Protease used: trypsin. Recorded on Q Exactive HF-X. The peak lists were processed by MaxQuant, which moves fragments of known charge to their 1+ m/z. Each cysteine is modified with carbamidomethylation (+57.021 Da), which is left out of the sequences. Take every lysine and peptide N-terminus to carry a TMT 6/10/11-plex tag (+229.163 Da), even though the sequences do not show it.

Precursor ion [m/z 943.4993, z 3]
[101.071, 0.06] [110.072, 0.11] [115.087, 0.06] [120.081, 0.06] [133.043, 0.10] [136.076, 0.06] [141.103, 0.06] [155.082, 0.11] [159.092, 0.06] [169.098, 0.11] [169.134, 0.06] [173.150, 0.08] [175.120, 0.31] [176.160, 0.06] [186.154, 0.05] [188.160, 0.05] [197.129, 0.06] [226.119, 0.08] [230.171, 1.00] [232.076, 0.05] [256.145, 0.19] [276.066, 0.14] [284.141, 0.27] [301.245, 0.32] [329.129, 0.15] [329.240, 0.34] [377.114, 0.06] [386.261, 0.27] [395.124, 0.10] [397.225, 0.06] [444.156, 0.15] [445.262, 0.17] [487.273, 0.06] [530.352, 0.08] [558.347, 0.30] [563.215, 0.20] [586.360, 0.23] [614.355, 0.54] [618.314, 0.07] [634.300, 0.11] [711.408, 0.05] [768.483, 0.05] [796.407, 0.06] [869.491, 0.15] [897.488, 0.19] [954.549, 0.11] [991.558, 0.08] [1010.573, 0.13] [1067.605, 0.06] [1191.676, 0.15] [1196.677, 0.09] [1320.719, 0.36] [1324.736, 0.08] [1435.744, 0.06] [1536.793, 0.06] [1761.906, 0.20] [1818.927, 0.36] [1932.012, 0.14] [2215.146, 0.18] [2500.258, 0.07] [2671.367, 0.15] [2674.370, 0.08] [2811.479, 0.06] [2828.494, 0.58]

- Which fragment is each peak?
  175.120 -> y(1), 634.300 -> y(5), 991.558 -> y(6), 1191.676 -> y(8), 1320.719 -> y(9), 1435.744 -> y(10), 1536.793 -> y(11), 1761.906 -> y(13), 1818.927 -> y(14), 1932.012 -> y(15), 2215.146 -> y(17), 2500.258 -> y(20), 329.240 -> b(1), 386.261 -> b(2), 614.355 -> b(4), 711.408 -> b(5), 897.488 -> b(6), 1010.573 -> b(7), 487.273 -> y(6)-H2O++, 301.245 -> a(1), 586.360 -> a(4), 869.491 -> a(6), 2828.494 -> precursor, 155.082 -> int. GP, 226.119 -> int. PQ, 256.145 -> int. PW-CO, 284.141 -> int. PW, 397.225 -> int. PWL, 101.071 -> Imm-Q, 133.043 -> Imm-C(cam), 159.092 -> Imm-W, 230.171 -> whole tag

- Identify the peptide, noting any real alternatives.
  1) VGPMPWLGPQTDESIKGLCER	0.99

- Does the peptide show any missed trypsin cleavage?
  n = 1; after K16.

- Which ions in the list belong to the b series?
  b1, b2, b4, b5, b6 and b7.

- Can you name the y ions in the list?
  y1, y5, y6, y8, y9, y10, y11, y13, y14, y15, y17 and y20.